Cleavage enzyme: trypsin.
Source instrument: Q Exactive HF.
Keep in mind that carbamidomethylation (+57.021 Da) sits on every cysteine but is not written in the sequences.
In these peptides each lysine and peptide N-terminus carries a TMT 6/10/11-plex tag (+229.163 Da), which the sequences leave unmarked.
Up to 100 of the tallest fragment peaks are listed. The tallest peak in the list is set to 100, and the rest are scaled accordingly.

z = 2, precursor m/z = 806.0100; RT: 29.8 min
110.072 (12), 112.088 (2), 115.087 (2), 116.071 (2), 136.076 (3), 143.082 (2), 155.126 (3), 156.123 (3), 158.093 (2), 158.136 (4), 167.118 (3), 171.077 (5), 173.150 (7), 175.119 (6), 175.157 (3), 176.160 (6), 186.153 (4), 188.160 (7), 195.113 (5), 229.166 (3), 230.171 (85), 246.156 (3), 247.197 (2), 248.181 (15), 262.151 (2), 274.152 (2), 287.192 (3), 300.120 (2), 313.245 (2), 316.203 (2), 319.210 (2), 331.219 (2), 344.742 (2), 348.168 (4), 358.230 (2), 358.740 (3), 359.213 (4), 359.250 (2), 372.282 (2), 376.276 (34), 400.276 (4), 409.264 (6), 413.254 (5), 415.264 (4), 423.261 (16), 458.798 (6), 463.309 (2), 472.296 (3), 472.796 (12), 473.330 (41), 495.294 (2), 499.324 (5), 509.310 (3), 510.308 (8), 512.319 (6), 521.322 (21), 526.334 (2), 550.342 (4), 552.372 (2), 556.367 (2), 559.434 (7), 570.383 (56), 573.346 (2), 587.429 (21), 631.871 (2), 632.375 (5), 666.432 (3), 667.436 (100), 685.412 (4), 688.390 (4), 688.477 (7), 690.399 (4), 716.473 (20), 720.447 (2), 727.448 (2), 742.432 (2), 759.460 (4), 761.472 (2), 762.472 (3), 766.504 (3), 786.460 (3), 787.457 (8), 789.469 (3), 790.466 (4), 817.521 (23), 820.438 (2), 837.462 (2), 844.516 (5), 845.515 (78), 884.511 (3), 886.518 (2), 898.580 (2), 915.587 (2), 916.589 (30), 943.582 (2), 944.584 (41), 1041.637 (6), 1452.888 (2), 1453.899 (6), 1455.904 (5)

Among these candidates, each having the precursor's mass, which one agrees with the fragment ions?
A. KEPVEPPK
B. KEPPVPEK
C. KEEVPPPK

Select C (KEEVPPPK). Matched fragment ions of the b and y series: 7 for A, 3 for B and 12 for C.

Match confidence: firm
Marked peaks: {"167.118": "internal PP-CO", "195.113": "internal PP", "230.171": "tag ion", "359.250": "y1-NH3", "376.276": "y1", "472.796": "b4²⁺", "473.330": "y2", "512.319": "b5-H2O²⁺", "521.322": "b5²⁺", "552.372": "y3-H2O", "559.434": "a1", "570.383": "y3", "587.429": "b1", "667.436": "y4", "688.477": "a2", "716.473": "b2", "766.504": "y5", "817.521": "a3", "845.515": "b3", "916.589": "a4", "944.584": "b4", "1041.637": "b5"}